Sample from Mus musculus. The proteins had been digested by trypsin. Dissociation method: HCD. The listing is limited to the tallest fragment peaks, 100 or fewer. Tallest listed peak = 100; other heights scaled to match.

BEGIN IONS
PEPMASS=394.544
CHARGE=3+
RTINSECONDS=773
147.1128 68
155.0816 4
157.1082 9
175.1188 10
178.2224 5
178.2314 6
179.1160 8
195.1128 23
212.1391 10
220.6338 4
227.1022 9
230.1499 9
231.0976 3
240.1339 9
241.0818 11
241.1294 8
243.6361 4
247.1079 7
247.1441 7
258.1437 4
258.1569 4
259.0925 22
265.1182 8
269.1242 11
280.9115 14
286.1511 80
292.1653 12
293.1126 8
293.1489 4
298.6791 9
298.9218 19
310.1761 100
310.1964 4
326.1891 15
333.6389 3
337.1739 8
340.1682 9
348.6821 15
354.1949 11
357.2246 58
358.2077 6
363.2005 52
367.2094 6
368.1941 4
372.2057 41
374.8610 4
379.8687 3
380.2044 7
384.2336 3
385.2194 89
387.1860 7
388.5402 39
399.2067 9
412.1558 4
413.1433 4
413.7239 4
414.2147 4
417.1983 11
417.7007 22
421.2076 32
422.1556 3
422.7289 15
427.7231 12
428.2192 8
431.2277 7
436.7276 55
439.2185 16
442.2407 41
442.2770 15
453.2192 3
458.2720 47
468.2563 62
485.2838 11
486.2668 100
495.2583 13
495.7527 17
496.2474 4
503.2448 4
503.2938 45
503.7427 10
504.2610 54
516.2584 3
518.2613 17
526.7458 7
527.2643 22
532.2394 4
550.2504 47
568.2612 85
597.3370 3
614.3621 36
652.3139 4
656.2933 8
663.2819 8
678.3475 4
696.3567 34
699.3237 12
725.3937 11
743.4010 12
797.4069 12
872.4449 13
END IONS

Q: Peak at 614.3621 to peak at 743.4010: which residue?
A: Here the gap is 129.0389, a match for glutamate (E) with its residue mass of 129.0426.

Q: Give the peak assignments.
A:
y1+: 147.1128
y2+: 310.1761
y3+: 439.2185
y4+: 568.2612
y5+: 696.3567
y5++: 348.6821
y6+: 797.4069
y6++: 399.2067
b2+: 286.1511
b3+: 385.2194
b4+: 486.2668
b4++: 243.6361
b5+: 614.3621
b6+: 743.4010
b6++: 372.2057
b7+: 872.4449
b7++: 436.7276
b8++: 518.2613
y2-H2O+: 292.1653
y2-NH3+: 293.1489
y3-H2O+: 421.2076
y4-H2O+: 550.2504
y5-H2O+: 678.3475
y5-NH3++: 340.1682
y8-H2O++: 504.2610
b2-NH3+: 269.1242
b3-H2O+: 367.2094
b3-NH3+: 368.1941
b4-H2O+: 468.2563
b5-NH3+: 597.3370
b5-H2O++: 298.6791
b6-H2O+: 725.3937
b6-H2O++: 363.2005
b7-H2O++: 427.7231
a2+: 258.1569
a3+: 357.2246
a4+: 458.2720
precursor-H2O+++: 388.5402
internal TK-H2O: 212.1391
internal TK: 230.1499
internal EE-CO: 231.0976
internal KE-H2O: 240.1339
internal EE-H2O: 241.0818
internal KE: 258.1437
internal EE: 259.0925
internal EY-CO: 265.1182
internal EY: 293.1126
internal KEE: 387.1860
internal EEY: 422.1556

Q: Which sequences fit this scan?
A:
1. REVTKEEYK | firm

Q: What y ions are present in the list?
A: y1, y2, y3, y4, y5 and y6.

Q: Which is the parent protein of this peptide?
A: PHD and RING finger domain-containing protein 1 (Phrf1, A6H619), residues 1618 to 1626.

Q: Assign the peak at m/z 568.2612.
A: m/z 568.2612 is labelled y4+, which refers to the last 4 residues (EEYK), charge 1+.

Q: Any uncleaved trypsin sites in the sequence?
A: 2; cleavage was missed after R1 and K5.